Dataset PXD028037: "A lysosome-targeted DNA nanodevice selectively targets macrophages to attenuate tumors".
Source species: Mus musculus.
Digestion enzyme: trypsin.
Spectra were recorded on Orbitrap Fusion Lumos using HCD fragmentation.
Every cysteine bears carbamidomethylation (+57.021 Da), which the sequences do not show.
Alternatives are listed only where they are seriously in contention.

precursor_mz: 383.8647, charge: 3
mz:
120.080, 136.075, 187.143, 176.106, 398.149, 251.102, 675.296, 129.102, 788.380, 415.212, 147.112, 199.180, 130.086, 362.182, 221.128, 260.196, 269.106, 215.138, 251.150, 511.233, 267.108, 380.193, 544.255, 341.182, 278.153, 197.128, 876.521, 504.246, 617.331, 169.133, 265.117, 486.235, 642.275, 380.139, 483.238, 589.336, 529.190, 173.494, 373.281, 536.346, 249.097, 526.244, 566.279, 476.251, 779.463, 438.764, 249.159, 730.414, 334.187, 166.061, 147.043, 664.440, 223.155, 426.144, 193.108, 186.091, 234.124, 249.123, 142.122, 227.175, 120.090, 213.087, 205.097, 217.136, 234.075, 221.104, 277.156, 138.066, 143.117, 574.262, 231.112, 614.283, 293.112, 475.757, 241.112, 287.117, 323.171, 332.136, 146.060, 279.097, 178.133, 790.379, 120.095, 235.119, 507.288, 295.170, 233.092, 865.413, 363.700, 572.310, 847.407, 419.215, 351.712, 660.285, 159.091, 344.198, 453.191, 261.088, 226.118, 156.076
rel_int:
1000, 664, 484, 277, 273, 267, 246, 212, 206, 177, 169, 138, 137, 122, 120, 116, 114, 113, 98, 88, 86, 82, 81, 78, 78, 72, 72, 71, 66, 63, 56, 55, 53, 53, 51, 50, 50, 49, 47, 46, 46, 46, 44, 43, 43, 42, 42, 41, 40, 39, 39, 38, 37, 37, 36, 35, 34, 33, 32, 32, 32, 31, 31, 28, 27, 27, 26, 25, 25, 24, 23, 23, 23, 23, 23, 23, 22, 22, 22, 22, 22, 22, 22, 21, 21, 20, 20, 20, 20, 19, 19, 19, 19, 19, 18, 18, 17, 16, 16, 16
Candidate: FTIIMEHMK (0.99)
Error: +0.0 ppm | Cleavages seen: 7 of 8
What each peak is: {"120.080": "immonium F", "129.102": "y1-H2O+", "130.086": "y1-NH3+", "147.112": "y1+", "221.128": "a2+", "231.112": "b2-H2O+", "249.123": "b2+", "278.153": "y2+", "344.198": "b3-H2O+", "380.139": "MEH-H2O internal", "398.149": "MEH internal", "415.212": "y3+", "511.233": "IMEH internal", "526.244": "y4-H2O+", "529.190": "MEHM internal", "544.255": "y4+", "675.296": "y5+", "788.380": "y6+"}